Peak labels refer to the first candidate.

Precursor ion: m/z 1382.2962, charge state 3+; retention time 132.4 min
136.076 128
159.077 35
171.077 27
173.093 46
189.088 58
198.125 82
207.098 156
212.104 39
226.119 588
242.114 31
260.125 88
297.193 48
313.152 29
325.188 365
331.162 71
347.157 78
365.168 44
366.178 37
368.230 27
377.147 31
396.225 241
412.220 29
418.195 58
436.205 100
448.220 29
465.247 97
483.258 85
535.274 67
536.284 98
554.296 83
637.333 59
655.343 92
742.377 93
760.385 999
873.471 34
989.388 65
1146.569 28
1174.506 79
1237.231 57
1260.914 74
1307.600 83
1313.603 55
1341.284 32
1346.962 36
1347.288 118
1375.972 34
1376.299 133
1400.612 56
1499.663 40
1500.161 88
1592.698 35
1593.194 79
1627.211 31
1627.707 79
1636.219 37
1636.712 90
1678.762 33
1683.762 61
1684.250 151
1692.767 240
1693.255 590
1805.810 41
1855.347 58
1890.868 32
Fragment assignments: 136.08 (immonium Y), 159.08 (int(TG)), 173.09 (int(AT)), 189.09 (y2-H2O), 198.13 (int(PQ-CO)), 207.10 (y2), 226.12 (int(PQ)), 260.13 (y3-H2O), 325.19 (int(PQV)), 331.16 (int(ASAT)), 347.16 (y4-H2O), 365.17 (y4), 377.15 (b4-H2O), 396.23 (int(PQVA)), 412.22 (int(GKPE)), 418.20 (y5-H2O), 436.21 (y5), 483.26 (int(PQVAS)), 535.27 (y6), 554.30 (int(PQVASA)), 742.38 (y8-H2O), 760.39 (y8), 873.47 (y9), 989.39 (b9), 1146.57 (y12), 1174.51 (b11), 1313.60 (y25-H2O 2+), 1376.30 (p-H2O 3+), 1400.61 (b13), 1500.16 (b27 2+), 1593.19 (b29 2+), 1627.71 (b30-H2O 2+), 1636.22 (y31 2+), 1636.71 (b30 2+), 1684.25 (b31-H2O 2+), 1693.26 (b31 2+), 1805.81 (b33 2+), 1855.35 (b34 2+), 1890.87 (b35 2+)
Ranked matches:
1. GSYSYTNTDGKPETITYFADETGYHAQ[Deamidated]GESIPQVASATS (65%)
2. something unlisted (35%)
Precursor neutral mass: 4143.867 Da

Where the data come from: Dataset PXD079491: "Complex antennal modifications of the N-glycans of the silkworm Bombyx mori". The biological material was derived from Bombyx mori. Silkworm proteins, HILIC-enriched and trypsin-digested in solution (or gel bands in-gel digested), run on an Ultimate 3000 nano-HPLC with PepMap precolumn and a Q Exactive HF by LC-MS/MS. Sample details: extract: HILIC glycopeptide enrichment, trypsin in-solution digest. Digestion protease: trypsin. Precursors were fragmented using HCD; instrument: Q Exactive HF.